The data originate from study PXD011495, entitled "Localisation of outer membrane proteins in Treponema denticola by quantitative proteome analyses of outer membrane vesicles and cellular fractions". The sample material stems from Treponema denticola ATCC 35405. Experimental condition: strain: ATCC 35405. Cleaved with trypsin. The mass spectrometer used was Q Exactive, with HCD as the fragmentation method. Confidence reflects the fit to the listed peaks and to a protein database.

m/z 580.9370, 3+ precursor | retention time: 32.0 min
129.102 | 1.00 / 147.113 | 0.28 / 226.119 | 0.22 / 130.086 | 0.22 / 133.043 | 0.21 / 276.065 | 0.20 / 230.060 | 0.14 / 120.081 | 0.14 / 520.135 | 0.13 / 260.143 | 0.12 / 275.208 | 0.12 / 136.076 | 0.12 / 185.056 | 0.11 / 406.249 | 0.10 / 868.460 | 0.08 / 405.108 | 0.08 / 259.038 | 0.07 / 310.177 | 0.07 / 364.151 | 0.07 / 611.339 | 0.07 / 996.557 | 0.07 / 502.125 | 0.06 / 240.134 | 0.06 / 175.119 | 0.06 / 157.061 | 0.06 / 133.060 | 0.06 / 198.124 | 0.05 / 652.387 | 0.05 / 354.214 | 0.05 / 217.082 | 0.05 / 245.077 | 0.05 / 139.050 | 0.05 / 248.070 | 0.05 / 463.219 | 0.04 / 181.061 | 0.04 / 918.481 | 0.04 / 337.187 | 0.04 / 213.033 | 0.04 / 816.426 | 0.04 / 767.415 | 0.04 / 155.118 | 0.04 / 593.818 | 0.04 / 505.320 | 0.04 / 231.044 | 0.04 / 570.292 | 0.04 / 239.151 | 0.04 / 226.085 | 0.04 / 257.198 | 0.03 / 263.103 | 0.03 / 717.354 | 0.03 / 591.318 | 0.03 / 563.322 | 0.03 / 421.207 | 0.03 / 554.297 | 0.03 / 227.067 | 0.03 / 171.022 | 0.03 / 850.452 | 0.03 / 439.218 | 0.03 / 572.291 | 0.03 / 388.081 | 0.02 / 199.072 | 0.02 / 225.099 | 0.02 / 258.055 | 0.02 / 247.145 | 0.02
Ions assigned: 120.081 F immonium, 129.102 y1-H2O, 130.086 y1-NH3, 133.043 a1, 147.113 y1, 248.070 a2, 257.198 y2-H2O, 258.055 b2-H2O, 275.208 y2, 276.065 b2, 354.214 internal PQK, 364.151 internal TDF, 405.108 b3, 406.249 y3, 463.219 internal TDFV, 502.125 b4-H2O, 505.320 y4, 520.135 b4, 554.297 y9-NH3++, 570.292 internal PQKTD, 611.339 y10++, 652.387 y5, 717.354 internal PQKTDF, 767.415 y6, 850.452 y7-H2O, 868.460 y7, 996.557 y8
Suggested sequence: C[+57.0215]DEDPQKTDFVMKK (very high, 99%)
Modifications: carbamidomethylation on C1 | Cleavages seen: 11 of 13 | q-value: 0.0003 | Taxon: Treponema denticola